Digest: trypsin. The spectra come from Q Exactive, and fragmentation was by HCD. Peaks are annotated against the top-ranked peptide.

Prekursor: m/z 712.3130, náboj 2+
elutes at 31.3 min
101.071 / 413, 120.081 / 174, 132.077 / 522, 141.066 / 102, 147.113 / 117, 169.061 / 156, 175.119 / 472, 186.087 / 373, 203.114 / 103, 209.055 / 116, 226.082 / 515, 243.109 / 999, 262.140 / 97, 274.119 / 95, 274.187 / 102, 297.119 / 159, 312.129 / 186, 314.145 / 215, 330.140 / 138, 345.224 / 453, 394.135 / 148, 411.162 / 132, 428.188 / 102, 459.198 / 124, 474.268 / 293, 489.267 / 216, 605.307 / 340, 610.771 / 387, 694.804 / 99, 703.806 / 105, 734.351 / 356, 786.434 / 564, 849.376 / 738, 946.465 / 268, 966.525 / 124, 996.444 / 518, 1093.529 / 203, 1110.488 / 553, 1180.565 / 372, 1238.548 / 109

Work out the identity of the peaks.
y1 +R at 175.12, y3 +GI at 345.22, y4 +E at 474.27, y5 +M at 605.31, y6 +E at 734.35, y7 +D at 849.38, y8 +F at 996.44, y9 +N at 1110.49, y10 +Q at 1238.55, b2 +AN at 186.09, b3 +Q at 314.15, b4 +N at 428.19, y10-H2O++ at 610.77, b2-NH3 at 169.06, b3-NH3 at 297.12, b4-NH3 at 411.16, p-NH3++ at 703.81, Imm-Q at 101.07, Imm-F at 120.08

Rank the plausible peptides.
ANQNFDEMEGIR
Confidence: 99%
Alternatives: none close
Probably co-isolated: NQSFC[Carbamidomethyl]PTVNLDK/2 at m/z 711.84, with y1 at 147.11, b2 at 243.11, y2 at 262.14, b3 at 330.14, y4 at 489.27, y7 at 786.43, y8 at 946.47, y9 at 1093.53, y10 at 1180.57